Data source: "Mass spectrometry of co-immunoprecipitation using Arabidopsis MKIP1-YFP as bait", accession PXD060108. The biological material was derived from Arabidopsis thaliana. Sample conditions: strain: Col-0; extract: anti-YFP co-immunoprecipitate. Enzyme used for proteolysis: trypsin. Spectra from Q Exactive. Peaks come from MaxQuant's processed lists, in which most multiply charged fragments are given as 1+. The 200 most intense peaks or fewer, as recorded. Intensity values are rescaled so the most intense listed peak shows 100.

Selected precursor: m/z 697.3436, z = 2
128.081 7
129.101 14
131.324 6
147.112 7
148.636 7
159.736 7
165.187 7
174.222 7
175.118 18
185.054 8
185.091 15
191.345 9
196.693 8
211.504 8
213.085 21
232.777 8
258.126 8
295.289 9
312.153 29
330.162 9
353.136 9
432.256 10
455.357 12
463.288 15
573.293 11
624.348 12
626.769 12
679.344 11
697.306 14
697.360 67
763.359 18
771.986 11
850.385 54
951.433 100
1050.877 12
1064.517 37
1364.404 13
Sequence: ETVLTSSEDGSLR (confidence 0.99)
Mods: none
Molecular formula: C56H96N16O25
Calculated mass: 1392.6733 Da
Cleavages seen: 6 of 12
Observed mass: 1392.673 Da
Residues whose order the peaks leave open: E1-V3, S7-D9, G10-L12
Ion assignments: 175.118: y(1); 213.085: b(2)-H2O; 312.153: b(3)-H2O; 330.162: b(3); 432.256: y(4); 573.293: y(11)-H2O++; 763.359: y(7); 850.385: y(8); 951.433: y(9); 1064.517: y(10)